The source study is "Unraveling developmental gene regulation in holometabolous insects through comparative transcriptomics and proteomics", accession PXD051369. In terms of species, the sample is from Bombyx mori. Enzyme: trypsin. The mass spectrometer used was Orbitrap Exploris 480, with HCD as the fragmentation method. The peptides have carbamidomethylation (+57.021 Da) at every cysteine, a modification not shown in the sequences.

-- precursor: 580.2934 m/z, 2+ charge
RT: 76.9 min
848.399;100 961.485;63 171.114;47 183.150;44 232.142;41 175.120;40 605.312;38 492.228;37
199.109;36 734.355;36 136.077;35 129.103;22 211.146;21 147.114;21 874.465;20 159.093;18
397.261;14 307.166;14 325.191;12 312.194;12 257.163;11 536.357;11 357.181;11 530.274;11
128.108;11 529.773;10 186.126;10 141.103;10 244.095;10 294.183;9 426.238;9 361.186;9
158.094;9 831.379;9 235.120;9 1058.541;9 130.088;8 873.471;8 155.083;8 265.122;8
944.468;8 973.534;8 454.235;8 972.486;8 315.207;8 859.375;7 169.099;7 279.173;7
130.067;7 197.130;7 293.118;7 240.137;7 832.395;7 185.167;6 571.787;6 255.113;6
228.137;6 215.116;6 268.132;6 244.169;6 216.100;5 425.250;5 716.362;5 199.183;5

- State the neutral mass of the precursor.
  By the relation M = (m/z − 1.00728) × 2, M is 1158.572 Da.

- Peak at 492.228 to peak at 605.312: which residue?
  The spacing comes out at 113.084. That corresponds to leucine or isoleucine (L/I), residue mass 113.084.

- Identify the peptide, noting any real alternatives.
  - TPLNEIMEGR (near certain)

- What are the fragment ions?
  y7+ 848.40; y8+ 961.49; a2+ 171.11; int(PL-CO) 183.15; y2+ 232.14; y1+ 175.12; y5+ 605.31; y4+ 492.23; b2+ 199.11; y6+ 734.36; int(PL) 211.15; int(PLN) 325.19; b3+ 312.19; int(LNE) 357.18; y9++ isotope 530.27; y9++ 529.77; int(NE) 244.10; b3-H2O+ 294.18; b4+ 426.24; y3+ 361.19; y1-NH3+ 158.09; y7-NH3+ 831.38; y9+ 1058.54; int(PLNE) 454.24; p-NH3++ 571.79; int(LN) 228.14; y2-NH3+ 215.12; int(NE-CO) 216.10

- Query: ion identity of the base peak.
  What appears at m/z 848.399 is y7+, namely the last 7 residues (NEIMEGR), charge 1+.

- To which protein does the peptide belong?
  Cytochrome P450 (A0A8R1WF28), residues 132 to 141.

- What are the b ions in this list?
  b2, b3 and b4.

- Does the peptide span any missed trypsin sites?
  Zero missed sites.